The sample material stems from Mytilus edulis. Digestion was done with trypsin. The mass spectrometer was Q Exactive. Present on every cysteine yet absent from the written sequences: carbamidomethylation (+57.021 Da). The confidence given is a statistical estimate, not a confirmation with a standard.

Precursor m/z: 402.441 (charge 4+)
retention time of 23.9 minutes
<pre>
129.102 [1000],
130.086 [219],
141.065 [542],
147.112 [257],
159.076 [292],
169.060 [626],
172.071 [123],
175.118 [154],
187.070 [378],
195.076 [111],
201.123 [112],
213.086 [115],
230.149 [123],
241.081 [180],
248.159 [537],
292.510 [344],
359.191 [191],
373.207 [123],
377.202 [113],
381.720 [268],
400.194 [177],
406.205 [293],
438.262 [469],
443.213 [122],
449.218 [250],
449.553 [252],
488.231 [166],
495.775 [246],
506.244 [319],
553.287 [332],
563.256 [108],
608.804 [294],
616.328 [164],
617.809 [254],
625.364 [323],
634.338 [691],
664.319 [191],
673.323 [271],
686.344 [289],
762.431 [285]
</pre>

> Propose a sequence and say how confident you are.
1. EGGEEDDLKKEETK (very high)

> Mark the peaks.
y1 147.112, y2 248.159, y3 377.202, y4 506.244, y5 634.338, y6 762.431, y6(2+) 381.720, y7(2+) 438.262, y7(3+) 292.510, y8(2+) 495.775, y9(2+) 553.287, y10(2+) 617.809, b2 187.070, y1-H2O 129.102, y1-NH3 130.086, y2-H2O 230.149, y3-H2O 359.191, y4-H2O 488.231, y5-H2O 616.328, y6-NH3(2+) 373.207, y10-H2O(2+) 608.804, y11-H2O(2+) 673.323, b2-H2O 169.060, a2 159.076

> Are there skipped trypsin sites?
Yes, 2: after K9 and K10.